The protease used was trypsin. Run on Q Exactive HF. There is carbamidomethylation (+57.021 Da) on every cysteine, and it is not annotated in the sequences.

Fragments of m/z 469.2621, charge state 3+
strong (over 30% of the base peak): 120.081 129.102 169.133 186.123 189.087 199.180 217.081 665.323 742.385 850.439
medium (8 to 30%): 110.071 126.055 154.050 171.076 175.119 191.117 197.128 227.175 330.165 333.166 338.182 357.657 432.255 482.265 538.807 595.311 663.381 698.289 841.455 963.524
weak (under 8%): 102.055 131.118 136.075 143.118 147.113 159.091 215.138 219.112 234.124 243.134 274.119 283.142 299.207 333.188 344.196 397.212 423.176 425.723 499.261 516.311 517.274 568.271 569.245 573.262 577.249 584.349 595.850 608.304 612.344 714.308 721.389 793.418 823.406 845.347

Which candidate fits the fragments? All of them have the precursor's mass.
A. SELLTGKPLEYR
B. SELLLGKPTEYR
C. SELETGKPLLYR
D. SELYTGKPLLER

B

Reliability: near certain
Assigned peaks: imm. E (102.055), imm. Y (136.075), y1 (175.119), a2 (189.087), b2 (217.081), int LGK (299.207), b3 (330.165), y5^2+ (333.166), y2 (338.182), y6^2+ (397.212), y7^2+ (425.723), y8^2+ (482.265), y9^2+ (538.807), y4 (568.271), y5 (665.323), y6 (793.418), y7 (850.439), y8 (963.524)